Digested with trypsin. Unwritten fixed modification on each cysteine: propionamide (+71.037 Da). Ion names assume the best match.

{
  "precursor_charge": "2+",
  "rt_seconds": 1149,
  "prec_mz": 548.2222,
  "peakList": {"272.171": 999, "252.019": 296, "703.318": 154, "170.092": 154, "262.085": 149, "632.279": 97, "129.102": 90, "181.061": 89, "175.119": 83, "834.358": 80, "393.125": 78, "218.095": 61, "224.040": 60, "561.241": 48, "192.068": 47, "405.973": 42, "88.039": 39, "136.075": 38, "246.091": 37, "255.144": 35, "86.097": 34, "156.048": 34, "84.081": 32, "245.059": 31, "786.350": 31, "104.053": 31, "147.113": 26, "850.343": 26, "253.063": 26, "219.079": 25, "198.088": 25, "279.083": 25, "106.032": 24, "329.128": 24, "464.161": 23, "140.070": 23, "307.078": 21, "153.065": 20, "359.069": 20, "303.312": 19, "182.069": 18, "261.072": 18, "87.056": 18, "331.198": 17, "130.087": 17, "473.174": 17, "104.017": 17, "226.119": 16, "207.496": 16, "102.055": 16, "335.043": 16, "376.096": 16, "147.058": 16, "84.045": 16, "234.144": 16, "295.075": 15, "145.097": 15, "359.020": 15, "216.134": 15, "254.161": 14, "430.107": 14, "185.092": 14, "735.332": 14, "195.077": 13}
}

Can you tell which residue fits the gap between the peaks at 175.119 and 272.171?
A difference of 97.052 is observed; it matches proline (P), residue mass 97.053.

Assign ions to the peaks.
87.06 a1+, 88.04 immonium D, 104.05 immonium M, 175.12 y1+, 198.09 b2-CH4SO+, 218.10 internal AC-CO, 245.06 b2-NH3+, 246.09 internal AC, 254.16 y2-H2O+, 255.14 y2-NH3+, 262.09 b2+, 272.17 y2+, 279.08 internal M[Oxidation]M, 329.13 b3-CH4SO+, 376.10 b3-NH3+, 393.13 b3+, 464.16 b4+, 561.24 y4+, 632.28 y5+, 703.32 y6+, 834.36 y7+

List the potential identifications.
NM[Oxidation]MAACDPR
Reliability: 0.99

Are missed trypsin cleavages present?
Missed sites: 0.

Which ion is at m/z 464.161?
That peak, m/z 464.161, is b4+: the first 4 residues (NMMA), charge 1+.

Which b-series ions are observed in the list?
b2, b3 and b4.

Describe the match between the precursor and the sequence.
The theoretical m/z is 548.2226, which gives an error of -0.8 ppm.